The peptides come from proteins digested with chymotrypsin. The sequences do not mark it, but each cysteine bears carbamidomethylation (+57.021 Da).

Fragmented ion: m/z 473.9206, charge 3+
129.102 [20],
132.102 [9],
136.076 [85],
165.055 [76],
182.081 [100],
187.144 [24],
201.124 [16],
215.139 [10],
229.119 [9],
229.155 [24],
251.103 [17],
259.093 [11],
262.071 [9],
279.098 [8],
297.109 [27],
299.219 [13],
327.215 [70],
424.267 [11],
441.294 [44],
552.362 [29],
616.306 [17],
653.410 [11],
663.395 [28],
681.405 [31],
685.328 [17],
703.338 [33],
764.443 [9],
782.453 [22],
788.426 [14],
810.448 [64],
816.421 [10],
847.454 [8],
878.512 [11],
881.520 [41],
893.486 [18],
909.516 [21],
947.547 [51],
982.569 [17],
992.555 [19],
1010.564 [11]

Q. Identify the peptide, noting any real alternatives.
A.
1. RVAPKEEVTLDY, 99%

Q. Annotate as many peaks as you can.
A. 136.076 is immonium Y, 182.081 is y1, 187.144 is internal TL-28, 201.124 is internal VT, 215.139 is internal TL, 229.119 is internal EV, 259.093 is internal EE, 279.098 is y2-18, 297.109 is y2, 299.219 is a3, 327.215 is b3, 424.267 is b4, 552.362 is b5, 653.410 is a6, 663.395 is b6-18, 681.405 is b6, 782.453 is a7, 810.448 is b7, 881.520 is a8, 909.516 is b8, 982.569 is a9, 992.555 is b9-18, 1010.564 is b9

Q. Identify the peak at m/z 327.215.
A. You are looking at b3 at m/z 327.215, which corresponds to the first 3 residues (RVA), charge 1+.

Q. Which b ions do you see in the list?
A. b3, b4, b5, b6, b7, b8 and b9.

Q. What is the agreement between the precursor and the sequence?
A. The deviation from the calculated m/z of 473.9208 is -0.4 ppm.

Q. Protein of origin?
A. Translocon-associated protein subunit alpha (trap-1, Q95XT5), residues 117 to 128.